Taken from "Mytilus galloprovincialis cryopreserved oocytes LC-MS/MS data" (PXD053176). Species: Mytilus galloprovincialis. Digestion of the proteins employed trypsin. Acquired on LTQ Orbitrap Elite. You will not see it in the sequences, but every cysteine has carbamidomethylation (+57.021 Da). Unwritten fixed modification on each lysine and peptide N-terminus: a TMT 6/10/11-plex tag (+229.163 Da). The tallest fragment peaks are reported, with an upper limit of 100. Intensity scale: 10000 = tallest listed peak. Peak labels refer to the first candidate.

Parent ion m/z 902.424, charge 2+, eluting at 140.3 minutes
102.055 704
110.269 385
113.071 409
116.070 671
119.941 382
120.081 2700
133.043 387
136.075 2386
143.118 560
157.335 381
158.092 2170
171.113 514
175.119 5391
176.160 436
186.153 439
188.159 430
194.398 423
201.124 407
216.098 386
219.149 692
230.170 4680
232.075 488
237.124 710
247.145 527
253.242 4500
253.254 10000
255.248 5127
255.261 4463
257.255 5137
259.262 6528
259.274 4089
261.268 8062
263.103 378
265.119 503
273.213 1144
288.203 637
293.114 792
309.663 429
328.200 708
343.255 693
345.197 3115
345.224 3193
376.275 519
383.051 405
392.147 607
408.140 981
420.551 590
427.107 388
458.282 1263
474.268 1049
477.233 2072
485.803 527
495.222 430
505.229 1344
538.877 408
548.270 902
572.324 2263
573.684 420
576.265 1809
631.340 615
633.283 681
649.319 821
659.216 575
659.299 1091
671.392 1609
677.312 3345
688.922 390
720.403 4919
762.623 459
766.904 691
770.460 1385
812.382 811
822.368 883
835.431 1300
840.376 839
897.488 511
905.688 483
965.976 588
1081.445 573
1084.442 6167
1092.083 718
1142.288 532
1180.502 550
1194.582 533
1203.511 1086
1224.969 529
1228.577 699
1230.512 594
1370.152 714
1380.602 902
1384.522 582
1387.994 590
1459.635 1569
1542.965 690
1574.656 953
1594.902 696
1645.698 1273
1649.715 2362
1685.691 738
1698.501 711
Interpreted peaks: {"Imm-E": 102.055, "Imm-F": 120.081, "Imm-C(cam)": 133.043, "Imm-Y": 136.075, "y1-17": 158.092, "y1": 175.119, "whole tag": 230.170, "y2": 288.203, "y3-17": 328.200, "b1": 345.197, "y3": 345.224, "internal EDF": 392.147, "internal YED": 408.140, "y4": 474.268, "a2": 477.233, "b2": 505.229, "a3": 548.270, "b3": 576.265, "a4": 649.319, "b4-18": 659.299, "b4": 677.312, "y6": 720.403, "a5": 812.382, "b5-18": 822.368, "y7": 835.431, "b5": 840.376, "b7": 1084.442, "y10": 1228.577, "b10": 1459.635}
Leading candidate: DCATYEDFVEGLR
Conf.: 0.99
Lower-ranked matches: n/a
Elemental formula: C75[13C]4H119N18[15N]O27S; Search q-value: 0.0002; From protein: Sulfhydryl light chain (MGAL_10B060016, A0A8B6FY03); Location: 79-91; Observed mass: 1802.833 Da